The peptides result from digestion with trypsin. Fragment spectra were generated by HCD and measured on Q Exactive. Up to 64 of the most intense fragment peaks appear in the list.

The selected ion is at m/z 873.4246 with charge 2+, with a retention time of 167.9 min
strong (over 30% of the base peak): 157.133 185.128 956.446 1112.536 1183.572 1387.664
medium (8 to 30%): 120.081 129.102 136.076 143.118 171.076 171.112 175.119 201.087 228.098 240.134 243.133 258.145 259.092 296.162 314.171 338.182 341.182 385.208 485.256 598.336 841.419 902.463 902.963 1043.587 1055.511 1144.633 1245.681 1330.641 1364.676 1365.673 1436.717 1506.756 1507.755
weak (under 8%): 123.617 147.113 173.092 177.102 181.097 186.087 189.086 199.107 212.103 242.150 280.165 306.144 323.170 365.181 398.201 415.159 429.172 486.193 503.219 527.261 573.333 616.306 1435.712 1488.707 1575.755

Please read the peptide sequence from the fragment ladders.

The neutral mass of the precursor (m/z 873.4246, 2+) is 1744.835 Da.

The y ladder begins at 19.018 (water plus a proton) and is read from the C-terminus:
y1 175.119: +156.101 = R
y2 338.182: +163.063 = Y
y4 598.336: +260.154 = a mass that would fit F + L/I
y6 841.419: +243.083 = a mass that would fit D + Q, or E + N, or G + W
y7 956.446: +115.027 = D
y8 1055.511: +99.065 = V
y9 1112.536: +57.025 = G
y10 1183.572: +71.036 = A
y11 1330.641: +147.069 = F
y12 1387.664: +57.023 = G
y13 1488.707: +101.043 = T
y14 1575.755: +87.048 = S
Whole peptide (MH+) minus the last y ion: 170.09 = a mass that would fit A + V, or G + L/I

From a start of one proton (1.007), the b ions read from the N-terminal end:
b2 171.112: +170.105 = a mass that would fit A + V, or G + L/I
b3 258.145: +87.033 = S

Sequence with mass gaps: <170.105>STGFAGVD<243.083><260.154>YR.

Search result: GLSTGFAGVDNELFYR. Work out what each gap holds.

GL weighs 170.106, for the gap of 170.105.
NE weighs 243.086, for the gap of 243.083.
LF weighs 260.152, for the gap of 260.154.
Total: 1744.842 Da calculated, 1744.835 Da from the precursor.

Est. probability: 99%
Labelled peaks:
imm. F: 120.081
imm. Y: 136.076
a2: 143.118
int. ST-H2O: 171.076
b2: 171.112
y1: 175.119
int. ST: 189.086
b3-H2O: 240.134
int. EL: 243.133
b3: 258.145
int. TGF: 306.144
y2: 338.182
b4-H2O: 341.182
b5-H2O: 398.201
y4: 598.336
b7-H2O: 616.306
y6: 841.419
y7: 956.446
y8: 1055.511
y9: 1112.536
y10: 1183.572
y11: 1330.641
y12: 1387.664
y13: 1488.707
y14: 1575.755